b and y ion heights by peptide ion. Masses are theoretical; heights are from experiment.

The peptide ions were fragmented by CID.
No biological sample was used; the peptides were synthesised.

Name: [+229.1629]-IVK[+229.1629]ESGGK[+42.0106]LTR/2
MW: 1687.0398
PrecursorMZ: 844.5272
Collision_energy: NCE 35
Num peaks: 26
276.167 20 y(2)
343.254 290 b(1)
389.251 60 y(3)
442.323 210 b(2)
508.331 50 b(5)²⁺
536.842 40 b(6)²⁺
559.356 90 y(4)
565.353 60 b(7)²⁺
616.378 140 y(5)
623.869 190 y(9)²⁺
650.405 689 b(8)²⁺
673.399 789 y(6)
706.948 539 b(9)²⁺
757.471 589 b(10)²⁺
760.431 999 y(7)
799.581 450 b(3)
889.474 440 y(8)
928.623 659 b(4)
1015.655 120 b(5)
1072.677 120 b(6)
1129.698 80 b(7)
1246.732 480 y(9)
1299.804 170 b(8)
1345.800 559 y(10)
1412.888 150 b(9)
1513.935 400 b(10)

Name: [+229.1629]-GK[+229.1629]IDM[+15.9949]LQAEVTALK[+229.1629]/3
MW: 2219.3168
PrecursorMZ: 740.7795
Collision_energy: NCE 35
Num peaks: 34
322.728 20 b(2)²⁺
331.226 20 y(4)²⁺
376.276 420 y(1)
379.270 30 b(3)²⁺
436.784 809 b(4)²⁺
489.360 529 y(2)
510.302 90 b(5)²⁺
544.829 60 y(8)²⁺
560.397 400 y(3)
566.844 130 b(6)²⁺
630.873 579 b(7)²⁺
644.450 60 b(2)
661.445 999 y(4)
666.391 340 b(8)²⁺
674.889 20 y(10)²⁺
730.913 519 b(9)²⁺
732.402 120 y(11)²⁺
757.534 40 b(3)
760.513 350 y(5)
780.447 949 b(10)²⁺
788.945 20 y(12)²⁺
830.971 440 b(11)²⁺
866.489 310 b(12)²⁺
872.561 80 b(4)
889.556 290 y(6)
923.031 270 b(13)²⁺
960.593 280 y(7)
1019.596 10 b(5)
1088.651 60 y(8)
1132.680 20 b(6)
1201.735 20 y(9)
1260.739 10 b(7)
1331.776 10 b(8)
1348.771 130 y(10)

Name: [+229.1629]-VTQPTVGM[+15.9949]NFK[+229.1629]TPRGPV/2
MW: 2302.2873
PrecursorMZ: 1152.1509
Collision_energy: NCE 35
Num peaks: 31
329.239 53 b(1)
430.286 131 b(2)
525.314 552 y(5)
558.345 999 b(3)
626.362 289 y(6)
655.398 53 b(4)
756.445 237 b(5)
774.432 53 y(12)²⁺
855.514 473 b(6)
873.482 394 y(14)²⁺
889.997 26 b(12)²⁺
912.535 158 b(7)
937.511 131 y(15)²⁺
938.524 79 b(13)²⁺
983.620 210 y(7)
988.035 263 y(16)²⁺
1016.574 368 b(14)²⁺
1045.085 184 b(15)²⁺
1059.571 105 b(8)
1093.611 79 b(16)²⁺
1130.688 815 y(8)
1244.731 184 y(9)
1391.767 53 y(10)
1448.788 447 y(11)
1547.857 53 y(12)
1648.904 26 y(13)
1677.940 131 b(11)
1745.957 631 y(14)
1778.988 131 b(12)
1874.016 53 y(15)
1975.063 131 y(16)

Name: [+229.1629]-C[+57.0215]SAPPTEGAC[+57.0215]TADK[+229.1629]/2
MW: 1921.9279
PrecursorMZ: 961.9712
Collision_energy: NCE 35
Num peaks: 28
376.276 350 y(1)
390.201 160 b(1)
476.242 20 y(7)²⁺
477.233 290 b(2)
491.303 60 y(2)
548.270 589 b(3)
562.340 50 y(3)
639.813 20 y(10)²⁺
645.323 50 b(4)
663.387 70 y(4)
688.340 440 y(11)²⁺
823.418 100 y(5)
843.423 40 b(6)
894.455 50 y(6)
951.477 140 y(7)
972.466 120 b(7)
1029.487 30 b(8)
1080.519 70 y(8)
1100.524 60 b(9)
1181.567 70 y(9)
1260.555 40 b(10)
1278.620 170 y(10)
1361.603 20 b(11)
1375.672 999 y(11)
1432.640 40 b(12)
1446.710 80 y(12)
1533.742 90 y(13)
1547.667 320 b(13)

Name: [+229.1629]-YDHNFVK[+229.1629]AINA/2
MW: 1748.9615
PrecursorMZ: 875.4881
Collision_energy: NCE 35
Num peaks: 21
317.182 10 y(3)
393.234 90 b(1)
508.260 949 b(2)
621.861 40 y(9)²⁺
645.319 110 b(3)
679.375 20 y(10)²⁺
681.882 509 b(7)²⁺
717.401 999 b(8)²⁺
745.477 250 y(5)
759.362 210 b(4)
773.943 969 b(9)²⁺
830.964 909 b(10)²⁺
844.545 370 y(6)
906.431 100 b(5)
991.614 120 y(7)
1005.499 160 b(6)
1105.657 160 y(8)
1242.716 739 y(9)
1357.743 80 y(10)
1362.757 20 b(7)
1433.794 10 b(8)

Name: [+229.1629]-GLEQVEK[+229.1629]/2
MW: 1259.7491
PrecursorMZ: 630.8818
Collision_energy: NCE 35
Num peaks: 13
287.192 160 b(1)
376.276 320 y(1)
400.276 90 b(2)
487.790 619 y(6)²⁺
505.318 999 y(2)
529.318 310 b(3)
604.387 140 y(3)
657.377 190 b(4)
732.445 200 y(4)
756.445 959 b(5)
861.488 150 y(5)
885.488 250 b(6)
974.572 130 y(6)

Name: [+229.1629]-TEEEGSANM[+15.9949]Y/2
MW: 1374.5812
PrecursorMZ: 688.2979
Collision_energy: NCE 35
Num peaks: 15
329.117 350 y(2)
443.159 750 y(3)
460.260 200 b(2)
514.197 250 y(4)
589.303 900 b(3)
601.229 150 y(5)
658.250 500 y(6)
718.346 550 b(4)
775.367 300 b(5)
787.293 200 y(7)
862.399 550 b(6)
916.335 100 y(8)
933.436 999 b(7)
1047.479 550 b(8)
1194.515 100 b(9)